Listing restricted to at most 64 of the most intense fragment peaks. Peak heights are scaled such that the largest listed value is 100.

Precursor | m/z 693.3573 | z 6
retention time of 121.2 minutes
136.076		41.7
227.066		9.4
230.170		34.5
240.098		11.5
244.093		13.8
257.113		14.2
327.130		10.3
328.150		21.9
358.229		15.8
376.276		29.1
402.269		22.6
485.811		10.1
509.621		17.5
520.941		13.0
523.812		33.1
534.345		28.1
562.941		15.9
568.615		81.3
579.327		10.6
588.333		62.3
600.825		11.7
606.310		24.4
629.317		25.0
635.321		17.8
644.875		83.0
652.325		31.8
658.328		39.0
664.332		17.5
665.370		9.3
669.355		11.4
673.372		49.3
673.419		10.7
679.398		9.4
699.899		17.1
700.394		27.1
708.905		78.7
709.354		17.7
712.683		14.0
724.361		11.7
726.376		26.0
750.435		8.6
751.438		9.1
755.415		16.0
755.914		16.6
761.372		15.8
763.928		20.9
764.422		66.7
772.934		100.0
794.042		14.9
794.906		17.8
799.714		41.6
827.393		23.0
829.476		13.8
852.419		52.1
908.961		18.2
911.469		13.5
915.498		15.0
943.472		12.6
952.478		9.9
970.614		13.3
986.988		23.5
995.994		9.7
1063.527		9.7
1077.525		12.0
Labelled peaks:
376.276 y1+
534.345 y3+
402.269 y5++
523.812 y7++
588.333 y8++
644.875 y9++
708.905 y10++
772.934 y11++
829.476 y12++
358.229 b1+
673.372 b4+
915.498 b6+
600.825 b8++
669.355 b9++
726.376 b10++
794.906 b11++
852.419 b12++
568.615 b12+++
908.961 b13++
606.310 b13+++
952.478 b14++
635.321 b14+++
995.994 b15++
664.332 b15+++
1077.525 b16++
761.372 b17+++
799.714 b18+++
673.419 y4-NH3+
579.327 y8-H2O++
699.899 y10-H2O++
700.394 y10-NH3++
763.928 y11-H2O++
764.422 y11-NH3++
943.472 b14-H2O++
986.988 b15-H2O++
244.093 QD internal
136.076 imm Y
230.170 intact tag
Best candidate: [+229.1629]-QLSDIEERHNHDLSSYQDTIQQLENELRGTK[+229.1629]
Certainty: confident, 99%
PTMs: a TMT 6/10/11-plex tag on the N-terminus and a TMT 6/10/11-plex tag on K31
Mass error: -0.8 ppm
Cleavages seen: 23 of 30
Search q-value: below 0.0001
Residues whose order the peaks leave open: L2-D4, I5-E6, E7-R8, N25-E26, L27-R28, G29-T30

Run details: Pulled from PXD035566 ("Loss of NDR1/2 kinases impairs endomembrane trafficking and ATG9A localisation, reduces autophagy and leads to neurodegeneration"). Organism: Mus musculus. Sample conditions: strain: C57BL/6J background; material: hippocampus; time: postnatal day 20; extract: total proteome (phospho-enrichment flow-through), high-pH reversed-phase fraction; tmt mix: 5 control and 5 Ndr1/2 double knockout hippocampi; fraction: high-pH fraction 4. Protease: trypsin. The measurements used Orbitrap Eclipse as the mass spectrometer and HCD for fragmentation.